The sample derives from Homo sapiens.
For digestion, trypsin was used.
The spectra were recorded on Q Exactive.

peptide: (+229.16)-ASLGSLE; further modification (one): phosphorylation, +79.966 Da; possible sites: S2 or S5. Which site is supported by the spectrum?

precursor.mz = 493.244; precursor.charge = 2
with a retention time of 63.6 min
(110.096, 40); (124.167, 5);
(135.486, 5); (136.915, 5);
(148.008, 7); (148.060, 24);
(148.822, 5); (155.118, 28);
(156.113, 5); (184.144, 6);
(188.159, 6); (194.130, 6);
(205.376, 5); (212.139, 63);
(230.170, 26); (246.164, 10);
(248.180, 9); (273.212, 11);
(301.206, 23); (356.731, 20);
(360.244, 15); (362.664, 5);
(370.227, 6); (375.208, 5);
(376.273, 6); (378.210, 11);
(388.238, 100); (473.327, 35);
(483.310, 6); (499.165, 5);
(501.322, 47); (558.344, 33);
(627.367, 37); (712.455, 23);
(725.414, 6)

The site of modification is S5; the peptide is (+229.16)-ASLGS(+79.97)LE. Agreement with b2 at 388.238, b3 at 501.322 and b4 at 558.344 is found for S5 but not for S2.

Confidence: confident, 99%
Identified fragments:
* 388.24 = b2
* 501.32 = b3
* 627.37 = b5-H3PO4
* 473.33 = a3
* 558.34 = b4
* 230.17 = tag ion
* 148.06 = y1
* 301.21 = b1
* 360.24 = a2
* 273.21 = a1
* 370.23 = b2-H2O
* 483.31 = b3-H2O